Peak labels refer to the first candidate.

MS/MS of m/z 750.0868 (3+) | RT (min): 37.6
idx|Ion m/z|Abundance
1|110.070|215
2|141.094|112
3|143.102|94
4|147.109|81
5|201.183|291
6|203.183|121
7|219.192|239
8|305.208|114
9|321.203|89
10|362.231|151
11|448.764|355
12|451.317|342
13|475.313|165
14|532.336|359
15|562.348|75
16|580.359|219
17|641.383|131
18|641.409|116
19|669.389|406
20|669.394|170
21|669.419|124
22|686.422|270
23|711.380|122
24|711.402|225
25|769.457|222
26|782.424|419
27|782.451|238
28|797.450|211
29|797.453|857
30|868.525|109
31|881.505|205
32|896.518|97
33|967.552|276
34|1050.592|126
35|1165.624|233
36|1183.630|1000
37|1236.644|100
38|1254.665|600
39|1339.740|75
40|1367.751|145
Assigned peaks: y1 451.32 | y2 580.36 | y3 711.40 | y4 782.42 | y5 881.51 | b1 362.23 | b2 475.31 | b3 532.34 | b4 669.39 | b5 797.45 | b6 896.52 | b6^2 448.76 | b7 967.55 | b9 1183.63 | b10 1254.67 | b11 1367.75 | y2-H2O 562.35 | b8-H2O 1050.59 | b9-H2O 1165.62 | b10-H2O 1236.64 | a5 769.46 | a6 868.53 | imm(H) 110.07
Interpretation: (+304.21)-GLGHQVATDALVAMEK(+304.21), secure, 99%
PTMs: an iTRAQ 8-plex tag on the N-terminus and an iTRAQ 8-plex tag on K16
Calculated monoisotopic mass: 2247.2507 Da
Explained intensity: 70%
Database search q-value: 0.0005
Protein match: RNA-splicing ligase RtcB homolog (Rtcb, Q99LF4)
Position in protein: 264-279
Taxon: Mus musculus

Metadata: This one is from Mus musculus. Sample details: material: cultured fibroblast cells; time: 24 h treatment; medium: DMEM with 10% fetal bovine serum; mixed in run: normal NIH-3T3 and Ras-transformed NIH-3T3 cells treated with vehicle (DMSO), geldanamycin, PU-H71 or pochoxime A. Protease used: trypsin. Recorded on TripleTOF 5600.